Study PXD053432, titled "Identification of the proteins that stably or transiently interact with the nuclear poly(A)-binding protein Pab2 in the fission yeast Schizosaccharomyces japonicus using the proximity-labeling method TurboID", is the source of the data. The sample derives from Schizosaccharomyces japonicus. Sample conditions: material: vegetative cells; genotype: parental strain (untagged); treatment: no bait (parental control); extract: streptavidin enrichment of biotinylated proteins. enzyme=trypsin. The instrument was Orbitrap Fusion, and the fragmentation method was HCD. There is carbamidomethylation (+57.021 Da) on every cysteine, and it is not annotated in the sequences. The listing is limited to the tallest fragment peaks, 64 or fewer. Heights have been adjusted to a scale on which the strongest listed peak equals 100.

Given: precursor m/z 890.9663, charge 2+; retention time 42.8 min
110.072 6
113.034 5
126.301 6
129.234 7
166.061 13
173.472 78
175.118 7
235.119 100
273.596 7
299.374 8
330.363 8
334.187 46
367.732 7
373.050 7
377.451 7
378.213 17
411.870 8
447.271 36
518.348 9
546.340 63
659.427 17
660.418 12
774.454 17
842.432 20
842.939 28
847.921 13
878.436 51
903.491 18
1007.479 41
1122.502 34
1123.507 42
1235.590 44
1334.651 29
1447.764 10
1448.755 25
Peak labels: imm H = 110.072; y1 = 175.118; b2 = 235.119; b3 = 334.187; b4 = 447.271; a5 = 518.348; b5 = 546.340; b6 = 659.427; b7 = 774.454; y14²⁺ = 842.432; y14²⁺ 13C = 842.939; y7 = 878.436; b8 = 903.491; y8 = 1007.479; y9 = 1122.502; y9 13C = 1123.507; y10 = 1235.590; y11 = 1334.651
Proposed sequence: PHVIVLDEPTNYLDR
How sure: confident, 99%
Calculated monoisotopic mass: 1779.9155 Da; Matched intensity: 72%; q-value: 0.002; From protein: Elongation factor 3 (tef3, B6K119); Protein positions: 923-937; Organism: Schizosaccharomyces japonicus; Observed mass: 1779.918 Da